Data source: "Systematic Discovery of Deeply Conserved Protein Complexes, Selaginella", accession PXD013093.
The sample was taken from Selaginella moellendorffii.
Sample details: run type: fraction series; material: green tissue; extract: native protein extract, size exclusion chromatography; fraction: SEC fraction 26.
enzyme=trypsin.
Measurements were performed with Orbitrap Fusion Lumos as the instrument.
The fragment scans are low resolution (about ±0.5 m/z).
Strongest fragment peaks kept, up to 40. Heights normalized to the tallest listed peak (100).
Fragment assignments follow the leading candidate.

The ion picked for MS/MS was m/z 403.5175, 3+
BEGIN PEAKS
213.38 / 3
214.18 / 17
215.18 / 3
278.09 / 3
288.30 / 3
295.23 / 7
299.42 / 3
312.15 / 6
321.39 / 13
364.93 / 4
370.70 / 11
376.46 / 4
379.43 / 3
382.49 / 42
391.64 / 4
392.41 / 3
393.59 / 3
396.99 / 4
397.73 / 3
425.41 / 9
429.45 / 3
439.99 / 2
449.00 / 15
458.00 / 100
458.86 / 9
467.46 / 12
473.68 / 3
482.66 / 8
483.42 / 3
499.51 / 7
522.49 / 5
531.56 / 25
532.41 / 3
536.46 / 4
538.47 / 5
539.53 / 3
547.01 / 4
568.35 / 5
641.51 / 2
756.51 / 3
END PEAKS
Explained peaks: 288.30 y2 +LR, 425.41 y3 +H, 641.51 y5 +SE, 321.39 y5²⁺, 756.51 y6 +D, 429.45 y7²⁺ +T, 458.00 y8²⁺ +G, 531.56 y9²⁺ +M(+15.99), 295.23 b2 +FM(+15.99), 568.35 b5 +GTD, 536.46 y4-H2O, 449.00 y8-H2O²⁺
Sequence: FM(+15.99)GTDSEHLR
Chance of being right: 0.99
Other possibilities: -
PTMs: oxidation on M2
Molecular formula: C50H77N15O18S
Mass error: +1.2 ppm
Backbone bonds with an ion: 7 of 9
Precursor neutral mass: 1207.531 Da
Order taken from the database: S6-E7, L9-R10